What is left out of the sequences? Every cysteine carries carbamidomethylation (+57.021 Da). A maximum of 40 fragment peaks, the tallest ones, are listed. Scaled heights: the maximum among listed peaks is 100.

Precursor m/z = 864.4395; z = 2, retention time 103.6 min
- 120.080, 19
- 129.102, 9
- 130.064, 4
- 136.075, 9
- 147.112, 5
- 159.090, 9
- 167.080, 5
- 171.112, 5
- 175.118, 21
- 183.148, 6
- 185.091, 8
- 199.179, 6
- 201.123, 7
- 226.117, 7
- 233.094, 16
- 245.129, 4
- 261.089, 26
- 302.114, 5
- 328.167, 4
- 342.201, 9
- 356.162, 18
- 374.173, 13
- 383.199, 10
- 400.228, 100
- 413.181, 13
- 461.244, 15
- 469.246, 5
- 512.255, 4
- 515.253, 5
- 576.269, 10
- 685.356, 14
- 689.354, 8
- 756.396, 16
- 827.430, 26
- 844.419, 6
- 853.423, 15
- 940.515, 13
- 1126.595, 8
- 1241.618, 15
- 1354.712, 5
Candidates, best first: {"EMLIDWLAAGIDPQR": "99%"}
Chemical formula: C77H122N20O23S
Calculated mass: 1726.8712 Da
Error: -3.9 ppm
Cleavages seen: 11 of 14
From protein: Tryptophan--tRNA ligase (trpS, A0A0K2GHJ2)
Residues: 65-79
Ion assignments: y1 +R 175.118, y3 +PQ 400.228, y4 +D 515.253, y6 +GI 685.356, y7 +A 756.396, y8 +A 827.430, y9 +L 940.515, y10 +W 1126.595, y11 +D 1241.618, y12 +I 1354.712, b2 +EM 261.089, b3 +L 374.173, y3-NH3 383.199, b3-H2O 356.162, b4-H2O 469.246, a2 233.094, internal GI 171.112, internal PQ 226.117, internal ML 245.129, internal DW 302.114, internal LID 342.201, immonium W 159.090

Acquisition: The sample comes from Nitrospira moscoviensis. Conditions of this sample: run type: fraction series; strain: M-1; genome: NZ_CP011801.1; material: cells; medium: NOB mineral salts medium with nitrite; setting: membrane bioreactor, steady state; extract: soluble protein fraction, high pH reversed-phase fractionated; fraction: high pH fraction 6. Enzyme used for proteolysis: trypsin. Recorded on Q Exactive.